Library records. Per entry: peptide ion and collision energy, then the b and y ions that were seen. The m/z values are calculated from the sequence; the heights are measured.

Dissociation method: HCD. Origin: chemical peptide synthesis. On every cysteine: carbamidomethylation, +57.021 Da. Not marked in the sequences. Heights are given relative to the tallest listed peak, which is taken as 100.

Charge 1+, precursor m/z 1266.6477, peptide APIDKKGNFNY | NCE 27
BEGIN PEAKS
• peak_mz 169.10, intensity 7, annotation b2
• peak_mz 282.18, intensity 10, annotation b3
• peak_mz 397.21, intensity 27, annotation b4
• peak_mz 525.30, intensity 60, annotation b5
• peak_mz 653.40, intensity 89, annotation b6
• peak_mz 710.42, intensity 37, annotation b7
• peak_mz 742.35, intensity 100, annotation y6
• peak_mz 824.46, intensity 48, annotation b8
• peak_mz 870.45, intensity 96, annotation y7
• peak_mz 971.53, intensity 71, annotation b9
• peak_mz 985.47, intensity 47, annotation y8
• peak_mz 1085.57, intensity 63, annotation b10
• peak_mz 1098.56, intensity 9, annotation y9
• peak_mz 1195.61, intensity 16, annotation y10
END PEAKS

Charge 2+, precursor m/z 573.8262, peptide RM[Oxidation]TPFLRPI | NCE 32
BEGIN PEAKS
• peak_mz 132.10, intensity 8, annotation y1
• peak_mz 229.15, intensity 100, annotation y2
• peak_mz 304.14, intensity 4, annotation b2
• peak_mz 371.73, intensity 4, annotation y6++
• peak_mz 385.26, intensity 5, annotation y3
• peak_mz 405.19, intensity 8, annotation b3
• peak_mz 459.75, intensity 96, annotation b7++
• peak_mz 495.78, intensity 2, annotation y8++
• peak_mz 498.34, intensity 4, annotation y4
• peak_mz 508.28, intensity 9, annotation b8++
• peak_mz 645.41, intensity 2, annotation y5
• peak_mz 649.31, intensity 20, annotation b5
• peak_mz 742.46, intensity 74, annotation y6
• peak_mz 762.40, intensity 15, annotation b6
• peak_mz 843.51, intensity 24, annotation y7
• peak_mz 990.54, intensity 10, annotation y8
END PEAKS

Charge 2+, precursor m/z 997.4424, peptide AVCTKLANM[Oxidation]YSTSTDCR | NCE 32
BEGIN PEAKS
• peak_mz 171.11, intensity 16, annotation b2
• peak_mz 175.12, intensity 9, annotation y1
• peak_mz 331.14, intensity 29, annotation b3
• peak_mz 335.15, intensity 100, annotation y2
• peak_mz 432.19, intensity 12, annotation b4
• peak_mz 450.18, intensity 8, annotation y3
• peak_mz 551.22, intensity 8, annotation y4
• peak_mz 560.29, intensity 8, annotation b5
• peak_mz 638.26, intensity 13, annotation y5
• peak_mz 673.37, intensity 33, annotation b6
• peak_mz 739.30, intensity 12, annotation y6
• peak_mz 744.41, intensity 19, annotation b7
• peak_mz 781.85, intensity 9, annotation y13++
• peak_mz 826.34, intensity 28, annotation y7
• peak_mz 832.37, intensity 6, annotation y14++
• peak_mz 858.45, intensity 4, annotation b8
• peak_mz 912.39, intensity 13, annotation y15++
• peak_mz 961.92, intensity 3, annotation y16++
• peak_mz 989.40, intensity 34, annotation y8
• peak_mz 1136.43, intensity 10, annotation y9
• peak_mz 1250.48, intensity 24, annotation y10
• peak_mz 1321.51, intensity 39, annotation y11
• peak_mz 1434.60, intensity 25, annotation y12
• peak_mz 1443.66, intensity 2, annotation b13
• peak_mz 1562.69, intensity 5, annotation y13
• peak_mz 1659.74, intensity 3, annotation b15
• peak_mz 1663.74, intensity 4, annotation y14
END PEAKS

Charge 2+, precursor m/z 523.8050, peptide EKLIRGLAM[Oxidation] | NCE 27
BEGIN PEAKS
• peak_mz 166.05, intensity 71, annotation y1
• peak_mz 237.09, intensity 43, annotation y2
• peak_mz 258.14, intensity 10, annotation b2
• peak_mz 350.17, intensity 2, annotation y3
• peak_mz 371.23, intensity 24, annotation b3
• peak_mz 395.24, intensity 2, annotation y7++
• peak_mz 407.20, intensity 6, annotation y4
• peak_mz 441.28, intensity 7, annotation b8++
• peak_mz 459.28, intensity 33, annotation y8++
• peak_mz 484.31, intensity 3, annotation b4
• peak_mz 563.30, intensity 33, annotation y5
• peak_mz 640.41, intensity 7, annotation b5
• peak_mz 676.38, intensity 52, annotation y6
• peak_mz 697.44, intensity 2, annotation b6
• peak_mz 789.47, intensity 100, annotation y7
• peak_mz 810.52, intensity 16, annotation b7
• peak_mz 881.56, intensity 28, annotation b8
END PEAKS

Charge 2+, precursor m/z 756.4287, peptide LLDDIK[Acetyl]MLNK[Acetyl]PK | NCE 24
BEGIN PEAKS
• peak_mz 147.11, intensity 1, annotation y1
• peak_mz 227.18, intensity 24, annotation b2
• peak_mz 244.17, intensity 36, annotation y2
• peak_mz 342.20, intensity 14, annotation b3
• peak_mz 414.27, intensity 16, annotation y3
• peak_mz 457.23, intensity 40, annotation b4
• peak_mz 471.78, intensity 6, annotation y7++
• peak_mz 528.31, intensity 41, annotation y4
• peak_mz 570.31, intensity 21, annotation b5
• peak_mz 585.83, intensity 1, annotation y9++
• peak_mz 641.40, intensity 35, annotation y5
• peak_mz 643.34, intensity 12, annotation y10++
• peak_mz 699.89, intensity 9, annotation y11++
• peak_mz 740.42, intensity 14, annotation b6
• peak_mz 772.44, intensity 69, annotation y6
• peak_mz 871.46, intensity 11, annotation b7
• peak_mz 942.54, intensity 100, annotation y7
• peak_mz 984.54, intensity 8, annotation b8
• peak_mz 1055.63, intensity 17, annotation y8
• peak_mz 1098.59, intensity 4, annotation b9
• peak_mz 1170.66, intensity 18, annotation y9
• peak_mz 1268.69, intensity 18, annotation b10
• peak_mz 1285.68, intensity 54, annotation y10
• peak_mz 1398.77, intensity 1, annotation y11
END PEAKS

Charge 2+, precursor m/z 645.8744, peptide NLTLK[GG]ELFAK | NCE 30
BEGIN PEAKS
• peak_mz 147.11, intensity 12, annotation y1
• peak_mz 218.15, intensity 15, annotation y2
• peak_mz 228.13, intensity 37, annotation b2
• peak_mz 329.18, intensity 12, annotation b3
• peak_mz 365.22, intensity 18, annotation y3
• peak_mz 425.25, intensity 4, annotation y6++
• peak_mz 478.30, intensity 13, annotation y4
• peak_mz 481.79, intensity 7, annotation y7++
• peak_mz 532.31, intensity 26, annotation y8++
• peak_mz 588.85, intensity 20, annotation y9++
• peak_mz 607.34, intensity 24, annotation y5
• peak_mz 849.48, intensity 42, annotation y6
• peak_mz 926.53, intensity 4, annotation b7
• peak_mz 962.57, intensity 44, annotation y7
• peak_mz 1063.61, intensity 100, annotation y8
• peak_mz 1073.60, intensity 3, annotation b8
• peak_mz 1144.64, intensity 2, annotation b9
END PEAKS

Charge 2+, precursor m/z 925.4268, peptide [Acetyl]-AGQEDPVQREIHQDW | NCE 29
BEGIN PEAKS
• peak_mz 171.08, intensity 7, annotation b2
• peak_mz 205.10, intensity 16, annotation y1
• peak_mz 299.14, intensity 21, annotation b3
• peak_mz 320.12, intensity 5, annotation y2
• peak_mz 428.18, intensity 14, annotation b4
• peak_mz 448.18, intensity 22, annotation y3
• peak_mz 512.25, intensity 4, annotation b9++
• peak_mz 543.20, intensity 9, annotation b5
• peak_mz 576.77, intensity 4, annotation b10++
• peak_mz 585.24, intensity 67, annotation y4
• peak_mz 605.80, intensity 2, annotation y9++
• peak_mz 640.26, intensity 5, annotation b6
• peak_mz 654.33, intensity 100, annotation y10++
• peak_mz 698.33, intensity 9, annotation y5
• peak_mz 701.84, intensity 49, annotation b12++
• peak_mz 711.84, intensity 12, annotation y11++
• peak_mz 739.33, intensity 2, annotation b7
• peak_mz 765.87, intensity 54, annotation b13++
• peak_mz 776.36, intensity 5, annotation y12++
• peak_mz 823.38, intensity 90, annotation b14++
• peak_mz 827.37, intensity 3, annotation y6
• peak_mz 840.39, intensity 2, annotation y13++
• peak_mz 868.90, intensity 14, annotation y14++
• peak_mz 983.47, intensity 14, annotation y7
• peak_mz 1023.49, intensity 8, annotation b9
• peak_mz 1111.53, intensity 12, annotation y8
• peak_mz 1152.53, intensity 33, annotation b10
• peak_mz 1210.60, intensity 4, annotation y9
• peak_mz 1265.61, intensity 73, annotation b11
• peak_mz 1307.65, intensity 36, annotation y10
• peak_mz 1402.67, intensity 33, annotation b12
• peak_mz 1422.68, intensity 10, annotation y11
• peak_mz 1551.72, intensity 5, annotation y12
END PEAKS

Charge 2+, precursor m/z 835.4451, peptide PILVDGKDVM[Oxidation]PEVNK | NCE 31
BEGIN PEAKS
• peak_mz 147.11, intensity 12, annotation y1
• peak_mz 211.14, intensity 100, annotation b2
• peak_mz 261.16, intensity 44, annotation y2
• peak_mz 324.23, intensity 91, annotation b3
• peak_mz 360.22, intensity 19, annotation y3
• peak_mz 423.30, intensity 19, annotation b4
• peak_mz 538.32, intensity 22, annotation b5
• peak_mz 566.79, intensity 6, annotation y10++
• peak_mz 586.32, intensity 56, annotation y5
• peak_mz 624.30, intensity 6, annotation y11++
• peak_mz 655.84, intensity 6, annotation b12++
• peak_mz 673.83, intensity 9, annotation y12++
• peak_mz 705.37, intensity 3, annotation b13++
• peak_mz 723.44, intensity 9, annotation b7
• peak_mz 730.38, intensity 34, annotation y13++
• peak_mz 733.35, intensity 12, annotation y6
• peak_mz 786.92, intensity 6, annotation y14++
• peak_mz 832.42, intensity 9, annotation y7
• peak_mz 838.47, intensity 9, annotation b8
• peak_mz 937.54, intensity 12, annotation b9
• peak_mz 947.45, intensity 16, annotation y8
• peak_mz 1084.57, intensity 16, annotation b10
• peak_mz 1132.57, intensity 16, annotation y10
• peak_mz 1247.59, intensity 38, annotation y11
• peak_mz 1310.67, intensity 6, annotation b12
• peak_mz 1346.66, intensity 22, annotation y12
• peak_mz 1409.73, intensity 3, annotation b13
• peak_mz 1459.75, intensity 9, annotation y13
END PEAKS

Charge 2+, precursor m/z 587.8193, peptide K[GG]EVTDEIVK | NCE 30
BEGIN PEAKS
• peak_mz 147.11, intensity 37, annotation y1
• peak_mz 246.18, intensity 31, annotation y2
• peak_mz 359.27, intensity 9, annotation y3
• peak_mz 372.19, intensity 26, annotation b2
• peak_mz 408.69, intensity 1, annotation b6++
• peak_mz 471.26, intensity 24, annotation b3
• peak_mz 488.31, intensity 14, annotation y4
• peak_mz 572.30, intensity 4, annotation b4
• peak_mz 603.33, intensity 10, annotation y5
• peak_mz 687.33, intensity 11, annotation b5
• peak_mz 704.38, intensity 46, annotation y6
• peak_mz 803.45, intensity 100, annotation y7
• peak_mz 816.37, intensity 22, annotation b6
• peak_mz 929.46, intensity 25, annotation b7
• peak_mz 932.49, intensity 35, annotation y8
• peak_mz 1028.53, intensity 11, annotation b8
END PEAKS

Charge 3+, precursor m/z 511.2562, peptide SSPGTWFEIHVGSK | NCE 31
BEGIN PEAKS
• peak_mz 147.11, intensity 25, annotation y1
• peak_mz 175.07, intensity 82, annotation b2
• peak_mz 234.14, intensity 11, annotation y2
• peak_mz 264.15, intensity 32, annotation y5++
• peak_mz 291.17, intensity 55, annotation y3
• peak_mz 320.69, intensity 32, annotation y6++
• peak_mz 390.23, intensity 66, annotation y4
• peak_mz 458.75, intensity 20, annotation y8++
• peak_mz 527.29, intensity 82, annotation y5
• peak_mz 551.79, intensity 36, annotation y9++
• peak_mz 602.31, intensity 27, annotation y10++
• peak_mz 630.82, intensity 55, annotation y11++
• peak_mz 640.38, intensity 57, annotation y6
• peak_mz 679.35, intensity 93, annotation y12++
• peak_mz 769.42, intensity 68, annotation y7
• peak_mz 916.49, intensity 100, annotation y8
• peak_mz 1102.57, intensity 27, annotation y9
• peak_mz 1203.62, intensity 5, annotation y10
• peak_mz 1260.64, intensity 11, annotation y11
END PEAKS

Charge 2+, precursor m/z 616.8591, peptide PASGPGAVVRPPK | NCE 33
BEGIN PEAKS
• peak_mz 147.11, intensity 77, annotation y1
• peak_mz 169.10, intensity 92, annotation b2
• peak_mz 244.17, intensity 18, annotation y2
• peak_mz 256.13, intensity 49, annotation b3
• peak_mz 313.15, intensity 41, annotation b4
• peak_mz 341.22, intensity 54, annotation y3
• peak_mz 460.79, intensity 63, annotation y9++
• peak_mz 489.30, intensity 36, annotation y10++
• peak_mz 497.32, intensity 26, annotation y4
• peak_mz 532.81, intensity 52, annotation y11++
• peak_mz 538.26, intensity 16, annotation b7
• peak_mz 568.33, intensity 28, annotation y12++
• peak_mz 596.39, intensity 45, annotation y5
• peak_mz 637.33, intensity 9, annotation b8
• peak_mz 695.46, intensity 60, annotation y6
• peak_mz 736.40, intensity 9, annotation b9
• peak_mz 766.49, intensity 25, annotation y7
• peak_mz 823.51, intensity 31, annotation y8
• peak_mz 892.50, intensity 27, annotation b10
• peak_mz 920.57, intensity 94, annotation y9
• peak_mz 977.59, intensity 66, annotation y10
• peak_mz 1064.62, intensity 100, annotation y11
• peak_mz 1135.66, intensity 30, annotation y12
END PEAKS

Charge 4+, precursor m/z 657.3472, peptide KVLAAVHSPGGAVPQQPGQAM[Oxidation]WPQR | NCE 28
BEGIN PEAKS
• peak_mz 175.12, intensity 5, annotation y1
• peak_mz 228.17, intensity 2, annotation b2
• peak_mz 303.18, intensity 2, annotation y2
• peak_mz 341.25, intensity 1, annotation b3
• peak_mz 360.23, intensity 1, annotation b7++
• peak_mz 400.23, intensity 26, annotation y3
• peak_mz 403.75, intensity 2, annotation b8++
• peak_mz 471.61, intensity 1, annotation b15+++
• peak_mz 483.33, intensity 3, annotation b5
• peak_mz 509.30, intensity 5, annotation b11++
• peak_mz 514.29, intensity 3, annotation b16+++
• peak_mz 543.76, intensity 89, annotation y9++
• peak_mz 544.81, intensity 58, annotation b12++
• peak_mz 582.40, intensity 3, annotation b6
• peak_mz 586.31, intensity 13, annotation y4
• peak_mz 594.35, intensity 100, annotation b13++
• peak_mz 607.79, intensity 1, annotation y10++
• peak_mz 632.01, intensity 2, annotation b20+++
• peak_mz 642.87, intensity 7, annotation b14++
• peak_mz 706.90, intensity 18, annotation b15++
• peak_mz 719.46, intensity 4, annotation b7
• peak_mz 720.35, intensity 5, annotation y12++
• peak_mz 733.35, intensity 10, annotation y5
• peak_mz 770.93, intensity 17, annotation b16++
• peak_mz 804.38, intensity 19, annotation y6
• peak_mz 805.40, intensity 7, annotation y14++
• peak_mz 932.44, intensity 6, annotation y7
• peak_mz 989.46, intensity 9, annotation y8
• peak_mz 1086.51, intensity 73, annotation y9
• peak_mz 1187.69, intensity 33, annotation b13
• peak_mz 1214.57, intensity 3, annotation y10
END PEAKS